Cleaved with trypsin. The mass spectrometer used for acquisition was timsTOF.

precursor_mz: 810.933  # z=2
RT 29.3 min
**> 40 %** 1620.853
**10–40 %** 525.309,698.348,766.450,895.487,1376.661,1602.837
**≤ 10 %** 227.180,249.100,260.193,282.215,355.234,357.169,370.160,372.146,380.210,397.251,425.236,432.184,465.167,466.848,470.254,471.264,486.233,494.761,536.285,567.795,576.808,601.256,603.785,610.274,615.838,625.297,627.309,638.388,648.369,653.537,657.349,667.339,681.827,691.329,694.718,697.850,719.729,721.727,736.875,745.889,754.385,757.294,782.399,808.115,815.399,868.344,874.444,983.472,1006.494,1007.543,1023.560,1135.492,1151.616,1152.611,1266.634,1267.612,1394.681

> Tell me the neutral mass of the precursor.
Multiplying (m/z − 1.00728) by 2 gives a neutral mass of 1619.851 Da.

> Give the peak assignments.
227.180 [b(2)+] | 260.193 [y(2)+] | 355.234 [b(3)+] | 372.146 [internal QDQ] | 397.251 [y(3)+] | 470.254 [b(4)+] | 525.309 [y(4)+] | 567.795 [y(9)-NH3++] | 625.297 [y(10)-NH3++] | 638.388 [y(5)+] | 697.850 [y(11)++] | 745.889 [y(12)-NH3++] | 754.385 [y(12)++] | 766.450 [y(6)+] | 895.487 [y(7)+] | 983.472 [b(8)+] | 1023.560 [y(8)+] | 1151.616 [y(9)+] | 1152.611 [y(9)+ isotope] | 1266.634 [y(10)+] | 1376.661 [y(11)-H2O+] | 1394.681 [y(11)+] | 1620.853 [p+]

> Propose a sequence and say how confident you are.
LIQDQQEQIQHLK [99%]

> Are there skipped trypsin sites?
There are none.

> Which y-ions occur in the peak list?
y2, y3, y4, y5, y6, y7, y8, y9, y10, y11 and y12.

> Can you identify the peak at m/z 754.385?
The signal at m/z 754.385 is annotated y(12)++: the last 12 residues (IQDQQEQIQHLK), charge 2+.

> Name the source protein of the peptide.
DNA repair protein RAD50 (RAD50, G3X6W2), residues 852 to 864.